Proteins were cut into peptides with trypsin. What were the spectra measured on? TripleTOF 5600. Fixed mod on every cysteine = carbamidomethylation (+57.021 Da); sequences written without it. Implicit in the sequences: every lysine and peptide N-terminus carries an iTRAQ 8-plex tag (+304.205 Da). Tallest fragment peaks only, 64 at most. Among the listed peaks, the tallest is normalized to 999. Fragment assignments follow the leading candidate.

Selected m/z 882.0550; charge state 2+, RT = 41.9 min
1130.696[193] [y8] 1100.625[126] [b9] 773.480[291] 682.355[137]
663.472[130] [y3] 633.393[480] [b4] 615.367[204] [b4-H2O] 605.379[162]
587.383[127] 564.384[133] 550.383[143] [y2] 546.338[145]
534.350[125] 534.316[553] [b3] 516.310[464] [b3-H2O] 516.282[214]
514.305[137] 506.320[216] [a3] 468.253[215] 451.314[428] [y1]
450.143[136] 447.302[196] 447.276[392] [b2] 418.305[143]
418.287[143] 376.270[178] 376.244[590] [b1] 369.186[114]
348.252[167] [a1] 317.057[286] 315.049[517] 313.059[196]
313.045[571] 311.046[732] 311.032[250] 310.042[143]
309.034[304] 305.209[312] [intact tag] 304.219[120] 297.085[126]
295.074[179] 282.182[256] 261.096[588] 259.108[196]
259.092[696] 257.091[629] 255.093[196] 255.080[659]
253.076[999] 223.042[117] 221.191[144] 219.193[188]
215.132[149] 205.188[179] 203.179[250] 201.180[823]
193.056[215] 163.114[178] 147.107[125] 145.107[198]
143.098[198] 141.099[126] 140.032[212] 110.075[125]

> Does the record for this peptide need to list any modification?
No modifications to list.

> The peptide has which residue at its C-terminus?
The residue is lysine (K).

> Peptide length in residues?
A total of 12 residues.

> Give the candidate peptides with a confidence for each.
AASVPALADLVK (almost certain, 99%)